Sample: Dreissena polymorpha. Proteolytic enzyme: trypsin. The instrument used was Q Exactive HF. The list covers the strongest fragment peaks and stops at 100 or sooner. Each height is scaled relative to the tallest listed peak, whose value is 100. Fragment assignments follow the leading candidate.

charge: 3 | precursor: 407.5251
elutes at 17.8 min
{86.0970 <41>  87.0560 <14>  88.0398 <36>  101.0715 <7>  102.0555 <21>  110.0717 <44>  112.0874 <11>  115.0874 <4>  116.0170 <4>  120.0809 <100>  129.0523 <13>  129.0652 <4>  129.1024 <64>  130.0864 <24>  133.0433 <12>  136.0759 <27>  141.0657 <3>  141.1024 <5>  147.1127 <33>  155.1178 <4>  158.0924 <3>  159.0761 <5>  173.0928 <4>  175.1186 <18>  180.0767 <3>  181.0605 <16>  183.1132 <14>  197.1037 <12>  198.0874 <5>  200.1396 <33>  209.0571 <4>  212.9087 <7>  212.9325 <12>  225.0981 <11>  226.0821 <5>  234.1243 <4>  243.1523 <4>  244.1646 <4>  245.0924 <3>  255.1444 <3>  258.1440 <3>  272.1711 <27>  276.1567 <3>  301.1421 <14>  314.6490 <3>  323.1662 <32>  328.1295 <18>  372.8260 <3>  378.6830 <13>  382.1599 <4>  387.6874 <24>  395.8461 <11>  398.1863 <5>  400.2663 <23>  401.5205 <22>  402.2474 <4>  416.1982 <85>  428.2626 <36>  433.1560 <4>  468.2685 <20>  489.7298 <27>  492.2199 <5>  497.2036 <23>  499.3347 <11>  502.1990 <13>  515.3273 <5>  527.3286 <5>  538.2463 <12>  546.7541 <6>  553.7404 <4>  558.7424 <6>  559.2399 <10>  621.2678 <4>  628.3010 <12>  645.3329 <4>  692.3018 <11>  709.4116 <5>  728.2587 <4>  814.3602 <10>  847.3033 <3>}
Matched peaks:
* 175.12 = y1 +R
* 272.17 = y2 +P
* 243.15 = y4++ +GR
* 645.33 = y5 +C[+57.0215]
* 323.17 = y5++
* 387.69 = y6++ +E
* 416.20 = y7++ +G
* 489.73 = y8++ +F
* 546.75 = y9++ +N
* 158.09 = y1-NH3
* 255.14 = y2-NH3
* 468.27 = y4-NH3
* 628.30 = y5-NH3
* 314.65 = y5-NH3++
* 378.68 = y6-H2O++
* 814.36 = y7-NH3
* 538.25 = y9-NH3++
* 225.10 = b2-H2O
* 226.08 = b2-NH3
* 101.07 = a1
* 401.52 = prec-H2O+++
* 87.06 = imm. N
* 102.06 = imm. E
* 112.09 = imm. R-NH3
* 120.08 = imm. F
* 133.04 = imm. C(cam)
Assignment: QNFGEC[+57.0215]GRPR - 0.99
Chemical formula: C49H77N19O16S; Theoretical neutral mass: 1219.5516 Da; Share of listed intensity explained: 43%; Backbone bonds with an ion: 8 of 9; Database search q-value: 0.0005; Species: Dreissena polymorpha; Measured neutral mass: 1219.553 Da; Order taken from the database: G7-R8